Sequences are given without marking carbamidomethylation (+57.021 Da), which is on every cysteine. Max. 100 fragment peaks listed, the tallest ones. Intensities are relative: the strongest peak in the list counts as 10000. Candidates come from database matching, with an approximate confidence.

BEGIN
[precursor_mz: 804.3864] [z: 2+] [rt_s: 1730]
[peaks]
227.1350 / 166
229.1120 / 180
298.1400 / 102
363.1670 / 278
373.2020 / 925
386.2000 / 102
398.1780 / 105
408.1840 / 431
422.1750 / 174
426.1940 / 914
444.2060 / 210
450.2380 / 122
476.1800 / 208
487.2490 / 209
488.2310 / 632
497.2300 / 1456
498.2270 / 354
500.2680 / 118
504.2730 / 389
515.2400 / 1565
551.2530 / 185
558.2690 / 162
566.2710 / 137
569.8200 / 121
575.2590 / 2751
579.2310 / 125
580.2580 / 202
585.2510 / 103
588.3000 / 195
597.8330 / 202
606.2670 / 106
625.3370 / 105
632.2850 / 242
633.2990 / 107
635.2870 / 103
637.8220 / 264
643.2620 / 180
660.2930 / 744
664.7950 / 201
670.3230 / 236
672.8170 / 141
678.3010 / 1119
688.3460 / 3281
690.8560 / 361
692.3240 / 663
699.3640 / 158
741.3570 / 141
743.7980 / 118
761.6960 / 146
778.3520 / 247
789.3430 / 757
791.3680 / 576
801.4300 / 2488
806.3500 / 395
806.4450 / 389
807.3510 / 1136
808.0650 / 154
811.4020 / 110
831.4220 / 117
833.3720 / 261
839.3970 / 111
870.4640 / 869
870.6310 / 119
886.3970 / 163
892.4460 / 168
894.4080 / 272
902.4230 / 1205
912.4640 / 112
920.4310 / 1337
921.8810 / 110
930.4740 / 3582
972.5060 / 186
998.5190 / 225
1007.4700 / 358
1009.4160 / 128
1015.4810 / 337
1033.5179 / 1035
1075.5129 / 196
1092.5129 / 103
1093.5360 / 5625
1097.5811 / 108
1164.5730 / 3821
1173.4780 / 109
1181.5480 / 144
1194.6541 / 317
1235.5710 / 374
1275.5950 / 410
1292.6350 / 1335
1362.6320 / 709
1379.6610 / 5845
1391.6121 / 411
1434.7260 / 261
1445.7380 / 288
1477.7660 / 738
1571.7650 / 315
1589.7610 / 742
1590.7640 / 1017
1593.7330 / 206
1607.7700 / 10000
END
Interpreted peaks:
y3 +PEK: 373.2020
y4 +D: 488.2310
y5 +S: 575.2590
y6 +L: 688.3460
y7 +I: 801.4300
y8 +E: 930.4740
y9 +Y: 1093.5360
y10 +A: 1164.5730
y11 +Q: 1292.6350
y12 +S: 1379.6610
b4: 444.2060
b5 +A: 515.2400
b6 +Y: 678.3010
b7 +E: 807.3510
b8 +I: 920.4310
b9 +L: 1033.5179
b11 +SD: 1235.5710
y8-H2O: 912.4640
y9-H2O: 1075.5129
y11-NH3: 1275.5950
y12-NH3: 1362.6320
b3-H2O: 298.1400
b4-H2O: 426.1940
b5-H2O: 497.2300
b6-H2O: 660.2930
b7-H2O: 789.3430
b8-H2O: 902.4230
a5: 487.2490
prec: 1607.7700
QAY internal: 363.1670
VSQA internal: 386.2000
Interpretation: EVSQAYEILSDPEK, almost certain
Modified residues: none | Calculated monoisotopic mass: 1606.7726 Da | Error: -8.9 ppm | Bonds covered: 10 of 13 | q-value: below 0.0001 | Source protein: J domain-containing protein (PDIGIT_LOCUS6413, A0A9W4UCF9) | Neutral mass: 1606.758 Da

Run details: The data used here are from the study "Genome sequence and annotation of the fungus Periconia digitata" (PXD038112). The material is from Periconia digitata. Conditions of this sample: strain: Y3 (CNCM I-4278); material: mycelium. Protease used: trypsin. The mass spectrometer was timsTOF Pro.